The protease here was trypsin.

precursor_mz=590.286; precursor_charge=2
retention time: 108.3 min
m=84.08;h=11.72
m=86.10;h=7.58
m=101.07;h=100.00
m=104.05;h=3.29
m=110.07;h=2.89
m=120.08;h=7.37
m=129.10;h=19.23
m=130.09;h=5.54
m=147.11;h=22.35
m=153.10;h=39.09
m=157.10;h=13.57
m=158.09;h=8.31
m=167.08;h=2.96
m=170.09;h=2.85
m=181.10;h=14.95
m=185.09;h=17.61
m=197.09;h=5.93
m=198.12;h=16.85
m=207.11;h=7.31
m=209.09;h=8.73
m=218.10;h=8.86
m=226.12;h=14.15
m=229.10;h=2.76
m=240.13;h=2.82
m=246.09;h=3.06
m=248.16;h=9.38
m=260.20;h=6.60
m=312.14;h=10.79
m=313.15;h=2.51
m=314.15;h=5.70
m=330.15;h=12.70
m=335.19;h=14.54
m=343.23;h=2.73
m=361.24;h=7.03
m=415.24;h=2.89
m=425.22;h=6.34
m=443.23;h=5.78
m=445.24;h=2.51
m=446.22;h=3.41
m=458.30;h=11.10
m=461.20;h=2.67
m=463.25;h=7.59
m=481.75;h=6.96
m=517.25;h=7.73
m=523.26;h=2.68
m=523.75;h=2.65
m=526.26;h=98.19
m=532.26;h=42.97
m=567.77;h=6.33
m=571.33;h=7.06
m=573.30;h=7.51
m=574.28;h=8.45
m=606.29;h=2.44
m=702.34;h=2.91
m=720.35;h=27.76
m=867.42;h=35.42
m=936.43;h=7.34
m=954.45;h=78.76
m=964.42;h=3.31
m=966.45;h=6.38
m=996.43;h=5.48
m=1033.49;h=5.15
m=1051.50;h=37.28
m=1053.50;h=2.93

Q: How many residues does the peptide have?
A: It contains 10 residues.

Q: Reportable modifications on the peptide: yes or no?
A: Yes (carbamidomethylation on the N-terminus).

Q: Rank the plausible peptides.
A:
- [Carbamidomethyl]-APSFEQQSTK (prob. 85%)

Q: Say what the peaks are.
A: 84.08 K-NH3 immonium; 101.07 a(1); 120.08 F immonium; 129.10 y(1)-H2O; 130.09 y(1)-NH3; 147.11 y(1); 157.10 internal-PS-CO; 167.08 internal-PS-H2O; 185.09 internal-PS; 198.12 a(2); 226.12 b(2); 248.16 y(2); 335.19 y(3); 445.24 y(4)-H2O; 446.22 y(4)-NH3; 463.25 y(4); 517.25 y(9)-H2O++; 526.26 y(9)++; 573.30 y(5)-H2O; 574.28 y(5)-NH3; 702.34 y(6)-H2O; 720.35 y(6); 867.42 y(7); 936.43 y(8)-H2O; 954.45 y(8); 1033.49 y(9)-H2O; 1051.50 y(9)